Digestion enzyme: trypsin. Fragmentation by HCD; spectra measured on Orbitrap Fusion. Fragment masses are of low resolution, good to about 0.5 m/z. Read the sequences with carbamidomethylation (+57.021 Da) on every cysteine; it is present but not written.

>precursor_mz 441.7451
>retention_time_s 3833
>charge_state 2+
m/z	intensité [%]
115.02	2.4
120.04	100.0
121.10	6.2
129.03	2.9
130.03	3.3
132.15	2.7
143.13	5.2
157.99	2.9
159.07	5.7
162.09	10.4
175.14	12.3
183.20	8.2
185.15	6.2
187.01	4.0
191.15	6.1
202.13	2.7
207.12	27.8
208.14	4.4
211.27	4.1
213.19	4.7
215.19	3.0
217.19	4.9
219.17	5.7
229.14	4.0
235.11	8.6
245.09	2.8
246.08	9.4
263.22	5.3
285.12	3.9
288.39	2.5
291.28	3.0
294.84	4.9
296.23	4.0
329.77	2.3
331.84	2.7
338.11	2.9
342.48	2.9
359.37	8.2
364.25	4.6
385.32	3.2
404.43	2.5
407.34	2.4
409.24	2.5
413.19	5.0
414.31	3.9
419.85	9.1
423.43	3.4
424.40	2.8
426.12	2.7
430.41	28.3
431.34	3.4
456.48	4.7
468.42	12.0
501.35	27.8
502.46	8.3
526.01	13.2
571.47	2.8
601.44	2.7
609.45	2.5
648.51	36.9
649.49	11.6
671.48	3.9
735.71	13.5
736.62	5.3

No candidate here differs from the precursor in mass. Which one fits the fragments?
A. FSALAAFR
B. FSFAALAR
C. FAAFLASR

The peptide is FSFAALAR (B). Count of matched b and y ions: 4 for A, 9 for B and 3 for C.

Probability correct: 99%
Fragment annotation: 175.14 is y1 | 246.08 is y2 | 359.37 is y3 | 430.41 is y4 | 501.35 is y5 | 648.51 is y6 | 735.71 is y7 | 235.11 is b2 | 217.19 is b2-H2O | 364.25 is b3-H2O | 207.12 is a2 | 431.34 is y4 M+1 | 502.46 is y5 M+1 | 649.49 is y6 M+1 | 736.62 is y7 M+1